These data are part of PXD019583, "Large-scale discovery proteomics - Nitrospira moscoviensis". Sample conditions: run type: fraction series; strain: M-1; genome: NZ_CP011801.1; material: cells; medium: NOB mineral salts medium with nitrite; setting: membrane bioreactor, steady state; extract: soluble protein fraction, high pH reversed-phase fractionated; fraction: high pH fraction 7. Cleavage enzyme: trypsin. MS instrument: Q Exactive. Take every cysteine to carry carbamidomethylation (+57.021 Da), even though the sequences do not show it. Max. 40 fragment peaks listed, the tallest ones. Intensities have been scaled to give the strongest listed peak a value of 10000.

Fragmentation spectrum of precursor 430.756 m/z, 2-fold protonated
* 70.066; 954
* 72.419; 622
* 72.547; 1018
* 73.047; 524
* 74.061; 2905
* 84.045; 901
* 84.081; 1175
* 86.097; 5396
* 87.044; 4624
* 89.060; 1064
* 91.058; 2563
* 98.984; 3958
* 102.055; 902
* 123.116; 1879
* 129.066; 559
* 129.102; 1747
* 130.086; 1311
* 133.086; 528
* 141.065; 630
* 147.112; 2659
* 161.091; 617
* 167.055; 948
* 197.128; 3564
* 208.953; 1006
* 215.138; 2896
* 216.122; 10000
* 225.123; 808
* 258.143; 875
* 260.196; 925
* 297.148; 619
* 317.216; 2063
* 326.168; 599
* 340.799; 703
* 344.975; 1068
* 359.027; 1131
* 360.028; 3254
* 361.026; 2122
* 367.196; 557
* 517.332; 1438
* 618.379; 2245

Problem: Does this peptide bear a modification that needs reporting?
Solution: No modification to report.

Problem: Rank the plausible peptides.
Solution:
1) ELTSLGLK (very high)

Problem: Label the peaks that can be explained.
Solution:
| m/z | ion |
|---|---|
| 74.06 | imm T |
| 84.05 | imm E-H2O |
| 84.08 | imm K-NH3 |
| 86.10 | imm L/I |
| 102.06 | a1 |
| 129.10 | y1-H2O |
| 130.09 | y1-NH3 |
| 147.11 | y1 |
| 215.14 | a2 |
| 225.12 | b2-H2O |
| 258.14 | internal-SLG |
| 260.20 | y2 |
| 317.22 | y3 |
| 326.17 | b3-H2O |
| 517.33 | y5 |
| 618.38 | y6 |

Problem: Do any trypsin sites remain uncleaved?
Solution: No, none.

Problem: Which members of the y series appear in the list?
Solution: y1, y2, y3, y5 and y6.

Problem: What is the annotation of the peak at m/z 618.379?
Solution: You are looking at y6 at m/z 618.379, which corresponds to the last 6 residues (TSLGLK), charge 1+.

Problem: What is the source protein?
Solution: Multifunctional fusion protein (rplJL, A0A0K2G9H7), residues 266 to 273.